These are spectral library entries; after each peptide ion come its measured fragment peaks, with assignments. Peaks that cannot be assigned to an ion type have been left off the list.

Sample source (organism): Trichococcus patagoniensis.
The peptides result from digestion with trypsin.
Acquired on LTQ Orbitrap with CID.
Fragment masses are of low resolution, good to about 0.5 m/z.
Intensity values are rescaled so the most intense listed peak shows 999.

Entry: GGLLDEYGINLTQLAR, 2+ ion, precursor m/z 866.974
mz 438.0 abund 86 = b5-H2O
mz 487.4 abund 369 = y4
mz 584.9 abund 248 = b6
mz 588.2 abund 491 = y5
mz 730.2 abund 220 = b7-H2O
mz 748.2 abund 464 = b7
mz 787.0 abund 157 = b8-H2O
mz 805.0 abund 79 = b8
mz 815.4 abund 726 = y7
mz 918.2 abund 628 = b9
mz 928.3 abund 261 = y8
mz 985.5 abund 999 = y9
mz 1032.3 abund 236 = b10
mz 1127.5 abund 157 = b11-H2O
mz 1128.4 abund 233 = b11-NH3
mz 1145.2 abund 600 = b11
mz 1148.3 abund 379 = y10
mz 1246.3 abund 170 = b12
mz 1374.5 abund 154 = b13
mz 1469.5 abund 103 = b14-H2O
mz 1541.6 abund 129 = b15-NH3
Estimated probability: 99%